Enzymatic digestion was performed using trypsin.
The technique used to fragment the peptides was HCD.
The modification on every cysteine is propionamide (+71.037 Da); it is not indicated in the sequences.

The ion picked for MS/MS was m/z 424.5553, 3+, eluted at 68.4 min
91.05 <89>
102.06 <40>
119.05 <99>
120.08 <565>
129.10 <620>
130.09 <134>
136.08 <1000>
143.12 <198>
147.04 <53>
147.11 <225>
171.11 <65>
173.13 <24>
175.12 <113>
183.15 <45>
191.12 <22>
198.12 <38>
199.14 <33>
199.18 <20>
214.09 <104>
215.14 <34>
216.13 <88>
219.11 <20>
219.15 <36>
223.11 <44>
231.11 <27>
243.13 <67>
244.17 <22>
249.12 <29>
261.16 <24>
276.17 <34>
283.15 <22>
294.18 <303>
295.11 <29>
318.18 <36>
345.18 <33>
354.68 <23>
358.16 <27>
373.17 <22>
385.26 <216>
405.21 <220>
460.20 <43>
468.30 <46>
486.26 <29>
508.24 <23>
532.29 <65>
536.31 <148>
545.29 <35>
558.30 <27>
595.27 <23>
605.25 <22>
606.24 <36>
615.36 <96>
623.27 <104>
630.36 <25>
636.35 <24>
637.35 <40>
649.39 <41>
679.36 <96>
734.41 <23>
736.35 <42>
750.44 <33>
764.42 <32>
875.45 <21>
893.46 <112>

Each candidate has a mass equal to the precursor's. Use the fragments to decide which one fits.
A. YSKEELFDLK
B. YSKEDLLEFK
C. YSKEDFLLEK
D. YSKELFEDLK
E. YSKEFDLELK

Choose B, YSKEDLLEFK. b and y ions matched in the spectrum: 4 for A, 9 for B, 6 for C, 4 for D and 4 for E.

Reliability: 0.99
Peak labels:
* 147.11 = y1
* 294.18 = y2
* 536.31 = y4
* 649.39 = y5
* 764.42 = y6
* 893.46 = y7
* 508.24 = b4
* 623.27 = b5
* 736.35 = b6
* 129.10 = y1-H2O
* 130.09 = y1-NH3
* 276.17 = y2-H2O
* 405.21 = y3-H2O
* 875.45 = y7-H2O
* 605.25 = b5-H2O
* 606.24 = b5-NH3
* 223.11 = a2
* 595.27 = a5
* 198.12 = internal-SK-H2O
* 215.14 = internal-LE-CO
* 216.13 = internal-SK
* 243.13 = internal-LE
* 345.18 = internal-SKE
* 358.16 = internal-EDL
* 373.17 = internal-KED
* 460.20 = internal-SKED
* 486.26 = internal-KEDL
* 102.06 = immonium E
* 120.08 = immonium F
* 136.08 = immonium Y